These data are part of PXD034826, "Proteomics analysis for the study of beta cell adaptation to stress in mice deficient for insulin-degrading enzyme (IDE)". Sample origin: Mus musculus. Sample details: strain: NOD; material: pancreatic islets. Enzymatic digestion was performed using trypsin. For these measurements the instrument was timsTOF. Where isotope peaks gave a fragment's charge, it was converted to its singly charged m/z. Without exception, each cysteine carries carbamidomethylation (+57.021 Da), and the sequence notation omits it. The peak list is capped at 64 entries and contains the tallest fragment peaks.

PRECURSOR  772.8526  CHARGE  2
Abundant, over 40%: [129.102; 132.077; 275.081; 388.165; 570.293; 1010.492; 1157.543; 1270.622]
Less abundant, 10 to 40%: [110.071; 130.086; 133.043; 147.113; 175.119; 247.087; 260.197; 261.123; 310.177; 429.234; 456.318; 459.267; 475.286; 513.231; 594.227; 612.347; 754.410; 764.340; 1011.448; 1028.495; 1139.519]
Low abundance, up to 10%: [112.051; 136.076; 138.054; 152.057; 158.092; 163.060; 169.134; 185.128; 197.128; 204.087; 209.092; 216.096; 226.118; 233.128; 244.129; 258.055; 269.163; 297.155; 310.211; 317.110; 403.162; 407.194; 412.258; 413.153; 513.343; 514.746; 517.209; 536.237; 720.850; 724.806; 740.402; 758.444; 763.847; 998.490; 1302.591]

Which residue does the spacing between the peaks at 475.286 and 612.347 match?
They sit 137.061 apart, and that matches histidine (H) (residue mass 137.059).

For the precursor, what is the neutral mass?
From (m/z − 1.00728) × 2 we get 1543.691 Da.

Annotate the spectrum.
imm H at 110.071 | y1-H2O at 129.102 | y1-NH3 at 130.086 | imm C(cam) at 133.043 | y1 at 147.113 | SQ internal at 216.096 | a2 at 247.087 | b2-NH3 at 258.055 | y2 at 260.197 | b2 at 275.081 | b3 at 388.165 | CLE internal at 403.162 | y4 at 475.286 | y8^2+ at 514.746 | b4 at 517.209 | y5 at 612.347 | y6 at 740.402 | parent-H2O^2+ at 763.847 | parent-NH3^2+ at 764.340 | y8-H2O at 1010.492 | y8 at 1028.495 | y9-H2O at 1139.519 | y9 at 1157.543 | y10 at 1270.622

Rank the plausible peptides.
NCLECQQHSQLK [99%]